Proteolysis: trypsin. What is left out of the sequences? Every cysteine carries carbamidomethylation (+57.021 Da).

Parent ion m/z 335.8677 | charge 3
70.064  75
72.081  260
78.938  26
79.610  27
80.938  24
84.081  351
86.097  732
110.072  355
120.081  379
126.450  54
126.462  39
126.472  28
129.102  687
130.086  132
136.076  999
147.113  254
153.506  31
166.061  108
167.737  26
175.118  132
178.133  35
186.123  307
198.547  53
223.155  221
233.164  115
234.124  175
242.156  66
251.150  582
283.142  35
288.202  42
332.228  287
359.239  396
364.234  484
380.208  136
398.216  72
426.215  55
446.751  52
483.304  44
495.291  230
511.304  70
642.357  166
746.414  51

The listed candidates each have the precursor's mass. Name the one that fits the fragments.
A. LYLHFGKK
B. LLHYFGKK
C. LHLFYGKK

Option C.

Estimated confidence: near certain
Ions assigned: 136.076 (immonium Y), 86.097 (immonium L/I), 129.102 (y1-H2O), 251.150 (b2), 364.234 (b3), 120.081 (immonium F), 110.072 (immonium H), 84.081 (immonium K-NH3), 186.123 (int. GK), 332.228 (y3), 147.113 (y1), 495.291 (y4), 223.155 (a2), 642.357 (y5), 130.086 (y1-NH3), 398.216 (int. HLF), 511.304 (b4), 446.751 (y7²⁺), 483.304 (a4)